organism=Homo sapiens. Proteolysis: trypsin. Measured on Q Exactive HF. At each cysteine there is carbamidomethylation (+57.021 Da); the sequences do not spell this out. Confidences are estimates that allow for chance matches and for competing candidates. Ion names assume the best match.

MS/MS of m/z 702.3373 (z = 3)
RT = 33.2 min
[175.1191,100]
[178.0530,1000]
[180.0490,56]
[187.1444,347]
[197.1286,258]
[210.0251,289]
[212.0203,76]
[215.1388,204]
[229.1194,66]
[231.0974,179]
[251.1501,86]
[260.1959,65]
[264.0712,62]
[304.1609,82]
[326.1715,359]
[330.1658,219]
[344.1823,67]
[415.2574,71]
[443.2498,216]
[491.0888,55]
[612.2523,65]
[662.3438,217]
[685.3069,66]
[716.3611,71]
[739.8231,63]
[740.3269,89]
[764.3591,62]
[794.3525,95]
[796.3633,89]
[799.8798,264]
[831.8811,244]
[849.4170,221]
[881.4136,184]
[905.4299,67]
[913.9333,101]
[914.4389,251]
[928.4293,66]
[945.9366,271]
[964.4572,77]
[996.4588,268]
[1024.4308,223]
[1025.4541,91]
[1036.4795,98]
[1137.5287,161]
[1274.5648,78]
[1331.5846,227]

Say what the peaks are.
b3-H2O 326.1715, a2 187.1444, y16^2 945.9366, y17^2 996.4588, y14-CH4SO^2 799.8798, b2-H2O 197.1286, y14^2 831.8811, y11 1331.5846, y8 1024.4308, y15-CH4SO^2 849.4170, int TEV 330.1658, y5 662.3438, b4 443.2498, b2 215.1388, y15^2 881.4136, int TE 231.0974, y9 1137.5287, y16-CH4SO^2 913.9333, y1 175.1191, y12^2 13C 740.3269, y13^2 796.3633, int HL 251.1501, y2 304.1609, y10 1274.5648, y17-CH4SO^2 964.4572, a4 415.2574, b3 344.1823, int EV 229.1194, y12^2 739.8231, y13-CH4SO^2 764.3591

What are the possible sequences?
ITEVALM(ox)GHLSCDTKEER [99%]

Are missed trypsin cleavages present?
Cleavage was missed after K15, for a total of 1.

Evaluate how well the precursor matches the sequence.
Since the calculated m/z is 702.3382, the error works out to -1.3 ppm.